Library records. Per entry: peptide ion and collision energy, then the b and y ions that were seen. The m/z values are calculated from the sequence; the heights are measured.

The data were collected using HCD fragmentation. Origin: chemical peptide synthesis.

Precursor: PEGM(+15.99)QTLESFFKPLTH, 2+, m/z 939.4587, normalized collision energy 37
156.077: 982 "y1"
227.103: 280 "b2"
257.124: 788 "y2"
284.124: 423 "b3"
370.208: 80 "y3"
431.159: 261 "b4"
467.261: 999 "y4"
559.218: 97 "b5"
595.356: 179 "y5"
660.266: 49 "b6"
742.425: 97 "y6"
773.350: 36 "b7"
889.493: 37 "y7"
976.525: 101 "y8"
1105.568: 96 "y9"

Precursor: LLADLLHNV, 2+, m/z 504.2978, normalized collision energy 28
118.086: 246 "y1"
227.175: 380 "b2"
232.129: 266 "y2"
298.213: 33 "b3"
369.188: 259 "y3"
391.214: 14 "y7++"
413.239: 47 "b4"
447.756: 19 "y8++"
482.272: 119 "y4"
526.324: 19 "b5"
595.356: 86 "y5"
710.383: 167 "y6"
781.420: 999 "y7"
894.504: 189 "y8"

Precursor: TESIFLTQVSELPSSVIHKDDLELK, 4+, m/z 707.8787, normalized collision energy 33
147.113: 121 "y1"
231.098: 109 "b2"
260.197: 160 "y2"
318.130: 132 "b3"
389.239: 18 "y3"
431.214: 87 "b4"
494.272: 126 "y13+++"
499.269: 35 "y8++"
502.324: 72 "y4"
531.966: 18 "y14+++"
555.811: 21 "y9++"
578.282: 111 "b5"
605.346: 18 "y10++"
617.350: 18 "y5"
648.862: 57 "y11++"
691.366: 84 "b6"
692.378: 128 "y12++"
732.377: 112 "y6"
740.904: 999 "y13++"
792.414: 29 "b7"
797.446: 219 "y14++"
860.472: 77 "y7"
861.967: 130 "y15++"
905.483: 491 "y16++"
920.472: 51 "b8"
955.017: 151 "y17++"
997.531: 120 "y8"
1019.047: 31 "y18++"
1019.541: 56 "b9"
1069.571: 54 "y19++"
1110.615: 85 "y9"
1383.748: 21 "y12"
1480.801: 95 "y13"

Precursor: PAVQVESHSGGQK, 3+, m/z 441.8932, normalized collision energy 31
147.113: 328 "y1"
169.097: 999 "b2"
268.166: 288 "b3"
307.156: 134 "y6++"
332.193: 43 "y3"
350.672: 314 "y7++"
389.214: 163 "y4"
396.224: 304 "b4"
415.194: 85 "y8++"
424.717: 85 "b8++"
464.728: 246 "y9++"
468.233: 75 "b9++"
476.246: 564 "y5"
495.293: 175 "b5"
525.254: 122 "b11++"
528.757: 307 "y10++"
578.291: 426 "y11++"
589.283: 91 "b12++"
613.305: 222 "y6"
613.810: 505 "y12++"
624.335: 71 "b6"
700.337: 388 "y7"
711.367: 53 "b7"
829.380: 503 "y8"
928.448: 579 "y9"
1056.507: 129 "y10"